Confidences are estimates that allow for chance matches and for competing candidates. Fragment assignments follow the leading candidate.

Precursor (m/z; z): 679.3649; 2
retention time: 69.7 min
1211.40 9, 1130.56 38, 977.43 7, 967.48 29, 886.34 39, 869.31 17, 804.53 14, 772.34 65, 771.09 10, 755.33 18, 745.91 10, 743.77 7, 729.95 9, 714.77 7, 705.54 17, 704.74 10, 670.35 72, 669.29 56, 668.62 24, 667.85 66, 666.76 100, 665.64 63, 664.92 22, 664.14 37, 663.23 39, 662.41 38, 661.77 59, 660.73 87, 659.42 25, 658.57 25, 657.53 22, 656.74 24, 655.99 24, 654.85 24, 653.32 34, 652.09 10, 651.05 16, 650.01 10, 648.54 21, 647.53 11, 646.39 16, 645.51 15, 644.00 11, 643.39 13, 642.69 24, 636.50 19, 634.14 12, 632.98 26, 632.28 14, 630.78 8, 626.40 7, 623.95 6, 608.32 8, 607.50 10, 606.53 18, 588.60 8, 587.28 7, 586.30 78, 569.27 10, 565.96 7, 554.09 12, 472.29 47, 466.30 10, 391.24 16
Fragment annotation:
- y6, 705.54
- y7 +V, 804.53
- y8 +Y, 967.48
- y9 +Y, 1130.56
- y9^2, 565.96
- b3 +NIY, 391.24
- b4 +Y, 554.09
- b5 +V, 653.32
- b8 +LNP, 977.43
- parent-18^2, 670.35
Proposed peptide: NIYYVLNPNNK(+6.02) (0.45) / another sequence or form (0.55)
Measured neutral mass: 1356.715 Da

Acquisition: Organism: Saccharomyces cerevisiae. The enzyme used for digestion was trypsin. Tandem mass spectra were obtained on LTQ Orbitrap. MS2 resolution: low (0.5 m/z tolerance).